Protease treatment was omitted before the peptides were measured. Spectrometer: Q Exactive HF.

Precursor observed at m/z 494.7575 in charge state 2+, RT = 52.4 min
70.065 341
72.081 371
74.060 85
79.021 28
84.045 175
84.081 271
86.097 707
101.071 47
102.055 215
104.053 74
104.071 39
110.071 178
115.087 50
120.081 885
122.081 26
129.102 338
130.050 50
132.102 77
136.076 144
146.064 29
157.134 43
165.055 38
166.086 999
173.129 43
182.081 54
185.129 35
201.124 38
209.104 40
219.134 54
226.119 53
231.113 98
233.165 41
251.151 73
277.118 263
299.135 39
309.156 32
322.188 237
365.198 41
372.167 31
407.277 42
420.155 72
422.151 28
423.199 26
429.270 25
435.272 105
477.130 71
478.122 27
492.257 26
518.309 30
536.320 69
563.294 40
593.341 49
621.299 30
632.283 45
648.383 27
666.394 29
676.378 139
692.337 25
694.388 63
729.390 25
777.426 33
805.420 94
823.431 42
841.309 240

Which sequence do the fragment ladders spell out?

The precursor at m/z 494.7575 with charge 2+ has a neutral mass of 987.500 Da.

The b ladder begins at 1.007 (a proton) and is read from the N-terminus:
b2 185.129: +184.122 = a gap (could be A + L/I, in either order)
b3 322.188: +137.059 = H
b4 435.272: +113.084 = L/I
b5 536.320: +101.048 = T
b6 593.341: +57.021 = G
b7 694.388: +101.047 = T
b8 823.431: +129.043 = E
What is left from the last b ion to MH+ less water: 147.07 = F

Sequence with mass gaps: <184.122>HLTGTEF. L is written for L/I.

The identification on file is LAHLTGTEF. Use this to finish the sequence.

184.122: LA, 184.121 by calculation
Whole peptide: calculated 987.503 Da, measured 987.500.

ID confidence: high
Annotation:
74.060 → imm. T
84.045 → imm. E-H2O
86.097 → imm. L/I
102.055 → imm. E
110.071 → imm. H
120.081 → imm. F
157.134 → a2
166.086 → y1
185.129 → b2
209.104 → internal AH
251.151 → internal HL
277.118 → y2-H2O
322.188 → b3
407.277 → a4
435.272 → b4
518.309 → b5-H2O
536.320 → b5
593.341 → b6
666.394 → a7
676.378 → b7-H2O
694.388 → b7
805.420 → b8-H2O
823.431 → b8